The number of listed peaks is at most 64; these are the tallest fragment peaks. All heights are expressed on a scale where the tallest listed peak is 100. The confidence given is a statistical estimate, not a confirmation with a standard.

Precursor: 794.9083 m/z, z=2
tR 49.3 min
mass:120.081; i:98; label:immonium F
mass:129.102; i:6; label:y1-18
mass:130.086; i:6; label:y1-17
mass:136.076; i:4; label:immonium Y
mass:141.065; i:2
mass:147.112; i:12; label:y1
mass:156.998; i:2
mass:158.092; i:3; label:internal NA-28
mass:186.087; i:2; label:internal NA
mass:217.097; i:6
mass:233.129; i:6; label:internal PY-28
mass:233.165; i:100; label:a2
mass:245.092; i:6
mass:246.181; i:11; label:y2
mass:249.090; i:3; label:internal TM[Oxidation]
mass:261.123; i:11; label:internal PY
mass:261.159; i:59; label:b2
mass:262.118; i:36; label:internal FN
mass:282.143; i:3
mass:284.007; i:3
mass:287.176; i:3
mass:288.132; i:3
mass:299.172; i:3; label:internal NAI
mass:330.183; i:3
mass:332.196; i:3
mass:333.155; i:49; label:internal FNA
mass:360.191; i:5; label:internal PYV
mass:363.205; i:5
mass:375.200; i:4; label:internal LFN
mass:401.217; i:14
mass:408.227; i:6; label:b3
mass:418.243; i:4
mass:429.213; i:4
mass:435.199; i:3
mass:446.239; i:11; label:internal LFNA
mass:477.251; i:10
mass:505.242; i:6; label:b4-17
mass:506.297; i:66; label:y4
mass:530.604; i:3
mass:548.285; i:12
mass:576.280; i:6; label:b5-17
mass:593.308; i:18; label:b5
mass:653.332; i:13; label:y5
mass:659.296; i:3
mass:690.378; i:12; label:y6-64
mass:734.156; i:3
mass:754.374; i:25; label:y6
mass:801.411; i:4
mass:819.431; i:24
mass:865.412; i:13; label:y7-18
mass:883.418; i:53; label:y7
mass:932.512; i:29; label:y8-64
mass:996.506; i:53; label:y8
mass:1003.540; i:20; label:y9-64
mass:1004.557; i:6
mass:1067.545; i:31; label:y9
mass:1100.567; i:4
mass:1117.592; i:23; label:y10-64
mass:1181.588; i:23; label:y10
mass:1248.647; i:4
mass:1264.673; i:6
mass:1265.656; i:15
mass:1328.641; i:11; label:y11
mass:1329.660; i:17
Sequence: FLFNAIETM[Oxidation]PYVK
ID confidence: 99%
Other possibilities: n/a
Mods: oxidation on M9
Formula: C76H113N15O20S
Monoisotopic mass: 1587.8007 Da
Cleavages seen: 10 of 12
Precursor neutral mass: 1587.802 Da
Residues the ladder does not order: F1-L2, P10-Y11

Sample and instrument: Biological source: Homo sapiens. Fragmented by HCD.